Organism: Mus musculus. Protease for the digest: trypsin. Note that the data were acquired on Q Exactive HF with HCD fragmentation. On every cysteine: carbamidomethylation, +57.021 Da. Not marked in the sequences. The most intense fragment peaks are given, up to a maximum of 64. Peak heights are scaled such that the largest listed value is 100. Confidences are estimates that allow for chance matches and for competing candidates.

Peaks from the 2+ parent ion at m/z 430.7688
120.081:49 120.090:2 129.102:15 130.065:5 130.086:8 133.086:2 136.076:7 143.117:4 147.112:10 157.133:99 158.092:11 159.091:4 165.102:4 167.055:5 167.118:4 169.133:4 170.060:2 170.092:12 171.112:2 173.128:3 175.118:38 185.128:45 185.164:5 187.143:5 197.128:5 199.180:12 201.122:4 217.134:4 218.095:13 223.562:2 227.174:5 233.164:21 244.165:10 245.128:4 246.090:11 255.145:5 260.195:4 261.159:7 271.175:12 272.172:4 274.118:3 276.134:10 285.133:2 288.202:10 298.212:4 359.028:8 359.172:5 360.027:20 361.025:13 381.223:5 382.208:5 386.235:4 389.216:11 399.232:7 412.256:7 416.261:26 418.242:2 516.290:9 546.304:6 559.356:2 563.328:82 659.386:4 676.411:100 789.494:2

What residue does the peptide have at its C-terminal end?
It is arginine (R).

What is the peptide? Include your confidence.
ALLFQLR [firm]

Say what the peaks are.
120.081 Imm-F, 157.133 a2, 158.092 y1-NH3, 167.118 b2-H2O, 175.118 y1, 185.128 b2, 199.180 LL-CO internal, 227.174 LL internal, 233.164 LF-CO internal, 261.159 LF internal, 271.175 y2-NH3, 276.134 FQ internal, 288.202 y2, 298.212 b3, 389.216 LFQ internal, 399.232 y3-NH3, 416.261 y3, 546.304 y4-NH3, 563.328 y4, 659.386 y5-NH3, 676.411 y5, 789.494 y6

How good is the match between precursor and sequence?
The theoretical value, m/z 430.7713, yields a relative error of -5.7 ppm.

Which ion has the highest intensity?
m/z 676.411 is labelled y5, which refers to the last 5 residues (LFQLR), charge 1+.